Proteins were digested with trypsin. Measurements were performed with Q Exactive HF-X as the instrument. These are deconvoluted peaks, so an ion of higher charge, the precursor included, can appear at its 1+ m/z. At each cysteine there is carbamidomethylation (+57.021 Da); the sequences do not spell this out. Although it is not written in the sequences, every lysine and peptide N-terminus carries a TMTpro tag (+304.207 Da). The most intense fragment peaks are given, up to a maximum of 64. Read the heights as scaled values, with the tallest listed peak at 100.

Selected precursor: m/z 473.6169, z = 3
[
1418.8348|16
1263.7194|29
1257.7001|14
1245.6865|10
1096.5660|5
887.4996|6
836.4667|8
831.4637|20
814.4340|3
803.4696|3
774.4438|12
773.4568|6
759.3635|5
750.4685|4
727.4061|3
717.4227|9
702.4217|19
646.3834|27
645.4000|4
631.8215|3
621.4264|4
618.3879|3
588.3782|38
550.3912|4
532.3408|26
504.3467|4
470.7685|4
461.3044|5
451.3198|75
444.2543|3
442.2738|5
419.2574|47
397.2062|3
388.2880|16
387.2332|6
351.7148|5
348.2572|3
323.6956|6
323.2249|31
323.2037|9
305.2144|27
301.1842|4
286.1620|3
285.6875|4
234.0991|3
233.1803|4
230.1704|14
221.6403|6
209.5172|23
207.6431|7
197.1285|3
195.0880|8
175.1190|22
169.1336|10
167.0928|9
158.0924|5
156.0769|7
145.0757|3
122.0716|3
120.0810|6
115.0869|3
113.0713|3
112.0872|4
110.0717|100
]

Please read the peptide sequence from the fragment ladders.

With m/z 473.6169 and charge 3+, the precursor has a neutral mass of 1417.829 Da.

We read the y series from the C-terminus, starting from water plus a proton (19.018):
y1 451.3198: +432.3020 = K(+304.21)
y2 588.3782: +137.0584 = H
y3 645.4000: +57.0218 = G
y4 702.4217: +57.0217 = G
y5 773.4568: +71.0351 = A
y6 887.4996: +114.0428 = N
MH+ exceeds the last y ion by 531.34, corresponding to a gap that could be A + R, or L/I + N, or Q + V, after taking off the terminal +304.21

b series, read from the N-terminus, beginning at a proton (1.007):
b1 419.2574: +418.2501 = N with the terminal +304.21
b2 532.3408: +113.0834 = L/I
b3 646.3834: +114.0426 = N
b4 717.4227: +71.0393 = A
b5 774.4438: +57.0211 = G
b6 831.4637: +57.0199 = G
MH+ - H2O - last b ion: 569.36 = a gap that could be H + K(+304.21)

For the matched peptide, NINAGGHK, the calculated mass is 1417.829 Da. The ladders do not distinguish L from I.

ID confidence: 99%
Annotated peaks:
m/z 110.0717: imm(H)
m/z 167.0928: GH-28 internal
m/z 195.0880: GH internal
m/z 305.2144: intact tag
m/z 323.2037: y3^2+
m/z 351.7148: y4^2+
m/z 387.2332: y5^2+
m/z 419.2574: b1
m/z 444.2543: y6^2+
m/z 451.3198: y1
m/z 504.3467: a2
m/z 532.3408: b2
m/z 588.3782: y2
m/z 618.3879: a3
m/z 645.4000: y3
m/z 646.3834: b3
m/z 702.4217: y4
m/z 717.4227: b4
m/z 773.4568: y5
m/z 774.4438: b5
m/z 803.4696: a6
m/z 814.4340: b6-17
m/z 831.4637: b6
m/z 887.4996: y6
m/z 1418.8348: p